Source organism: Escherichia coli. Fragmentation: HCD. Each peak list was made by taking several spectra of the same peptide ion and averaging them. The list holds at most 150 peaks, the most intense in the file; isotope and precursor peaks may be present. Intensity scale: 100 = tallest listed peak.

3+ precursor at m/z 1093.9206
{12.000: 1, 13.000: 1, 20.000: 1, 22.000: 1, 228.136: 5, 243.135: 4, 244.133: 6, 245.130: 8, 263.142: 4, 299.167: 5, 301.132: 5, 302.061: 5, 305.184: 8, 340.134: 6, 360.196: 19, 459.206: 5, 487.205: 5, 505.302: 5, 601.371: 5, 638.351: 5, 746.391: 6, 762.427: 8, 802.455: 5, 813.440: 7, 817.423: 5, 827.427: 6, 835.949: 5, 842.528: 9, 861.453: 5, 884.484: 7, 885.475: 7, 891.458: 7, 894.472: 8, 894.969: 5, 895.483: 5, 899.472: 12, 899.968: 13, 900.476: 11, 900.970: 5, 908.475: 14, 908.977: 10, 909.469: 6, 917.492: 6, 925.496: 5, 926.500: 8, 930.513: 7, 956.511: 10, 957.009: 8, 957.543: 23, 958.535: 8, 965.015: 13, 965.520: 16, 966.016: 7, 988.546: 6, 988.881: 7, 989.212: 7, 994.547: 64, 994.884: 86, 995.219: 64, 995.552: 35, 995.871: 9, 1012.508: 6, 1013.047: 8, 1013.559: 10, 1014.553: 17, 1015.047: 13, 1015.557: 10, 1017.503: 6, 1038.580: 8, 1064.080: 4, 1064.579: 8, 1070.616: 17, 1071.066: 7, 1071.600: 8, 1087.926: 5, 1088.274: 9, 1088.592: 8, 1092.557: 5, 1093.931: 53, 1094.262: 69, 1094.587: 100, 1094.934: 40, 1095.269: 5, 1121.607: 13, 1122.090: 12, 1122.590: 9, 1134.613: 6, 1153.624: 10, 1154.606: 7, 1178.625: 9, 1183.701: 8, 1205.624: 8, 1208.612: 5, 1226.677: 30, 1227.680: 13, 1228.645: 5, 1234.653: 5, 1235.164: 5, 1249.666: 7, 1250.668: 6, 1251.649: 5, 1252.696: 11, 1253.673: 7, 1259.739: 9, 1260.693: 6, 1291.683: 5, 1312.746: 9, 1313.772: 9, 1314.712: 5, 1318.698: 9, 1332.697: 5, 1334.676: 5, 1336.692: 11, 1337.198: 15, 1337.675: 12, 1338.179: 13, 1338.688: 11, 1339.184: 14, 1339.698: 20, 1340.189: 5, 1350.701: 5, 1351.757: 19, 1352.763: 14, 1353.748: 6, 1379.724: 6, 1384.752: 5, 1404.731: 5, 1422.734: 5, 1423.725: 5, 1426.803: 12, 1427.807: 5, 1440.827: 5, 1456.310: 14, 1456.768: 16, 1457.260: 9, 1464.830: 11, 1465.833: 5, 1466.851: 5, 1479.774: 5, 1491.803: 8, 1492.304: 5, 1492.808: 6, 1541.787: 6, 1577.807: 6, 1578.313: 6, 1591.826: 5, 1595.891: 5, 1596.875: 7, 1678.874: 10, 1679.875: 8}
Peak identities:
y3 305.18
y5 505.30
y8 762.43
y9 925.50
y10 1038.58
y11 1153.62
y12 1252.70
y13 1351.76
y14 1464.83
y30^2+ 1596.88
b7 861.45
b11 1205.62
b12 1318.70
b15 1591.83
b16 1678.87
b17^2+ 908.48
b18^2+ 965.02
b19^2+ 1014.55
b20^2+ 1064.08
b21^2+ 1121.61
y6-NH3 601.37
y12-H2O 1234.65
y16-H2O^2+ 835.95
b9-H2O 1017.50
b17-H2O^2+ 899.47
b18-NH3^2+ 956.51
b26-NH3^2+ 1379.72
b27-H2O^2+ 1422.73
b28-NH3^2+ 1479.77
parent-H2O^3+ 1087.93
parent-NH3^3+ 1088.27
parent^3+ 1093.93
b17-H2O^2+ iso1 899.97
b17-H2O^2+ iso2 900.48
b17-H2O^2+ iso3 900.97
b17^2+ iso1 908.98
b17^2+ iso2 909.47
b18-NH3^2+ iso1 957.01
b18^2+ iso1 965.52
b18^2+ iso2 966.02
b19^2+ iso1 1015.05
b19^2+ iso2 1015.56
b20^2+ iso1 1064.58
parent-NH3^3+ iso1 1088.59
parent^3+ iso1 1094.26
parent^3+ iso2 1094.59
parent^3+ iso3 1094.93
b21^2+ iso1 1122.09
b21^2+ iso2 1122.59
y13 iso1 1352.76
y13 iso2 1353.75
y14 iso1 1465.83
y14 iso2 1466.85
b16 iso1 1679.88
Proposed peptide: SFIDRLESSGLLTATSHIVVDLYGSLSLTGK
ID confidence: 99%
Modifications: none
Calculated mass: 3278.7398 Da
Protein match: L-serine dehydratase TdcG (tdcG, P42630)
Position in protein: 28-58
Taxon: Escherichia coli
Residues the ladder does not order: F2-E7, S8-L11, T13-T15, G24-L26, S27-L28, T29-K31